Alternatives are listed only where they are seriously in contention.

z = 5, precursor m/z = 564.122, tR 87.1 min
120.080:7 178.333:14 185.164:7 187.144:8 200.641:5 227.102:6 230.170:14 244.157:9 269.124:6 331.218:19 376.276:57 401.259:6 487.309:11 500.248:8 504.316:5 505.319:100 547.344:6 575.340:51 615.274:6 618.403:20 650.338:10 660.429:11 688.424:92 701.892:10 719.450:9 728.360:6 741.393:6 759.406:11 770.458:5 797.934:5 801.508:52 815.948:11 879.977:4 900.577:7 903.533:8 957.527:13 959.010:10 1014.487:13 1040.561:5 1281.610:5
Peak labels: {"y1+ +K(tmt)": 376.276, "y2+ +E": 505.319, "y3+ +I": 618.403, "y4+ +T": 719.450, "y6+ +PS": 903.533, "y10++": 701.892, "y11++ +D": 759.406, "y12++ +I": 815.948, "y13++ +Q": 879.977, "y15++ +GT": 959.010, "b1+ +(tmt)-T": 331.218, "b3+ +PF": 575.340, "b4+ +L": 688.424, "b5+ +L": 801.508, "b6+ +V": 900.577, "b15++": 957.527, "y2-H2O+": 487.309, "y2-H2O++": 244.157, "b17-H2O++": 1040.561, "a3+": 547.344, "a4+": 660.429, "internal DLRD": 500.248, "Imm-F": 120.080, "intact tag": 230.170}
Peptide call: (tmt)-TPFLLVGTQIDLRDDPSTIEK(tmt)
Confidence: confident
Modifications: a TMT 6/10/11-plex tag on the N-terminus and a TMT 6/10/11-plex tag on K21
Bond coverage: 14 of 20
Species: Homo sapiens
Precursor neutral mass: 2815.574 Da
Residues the ladder does not order: P2-F3, G7-T8, L12-D15, P16-S17

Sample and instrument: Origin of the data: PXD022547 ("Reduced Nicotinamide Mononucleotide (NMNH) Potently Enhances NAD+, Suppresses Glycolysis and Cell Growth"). Sample: Homo sapiens. Conditions of this sample: material: cultured cells. Protease for the digest: trypsin. MS/MS on Orbitrap Fusion Lumos, fragmentation by HCD.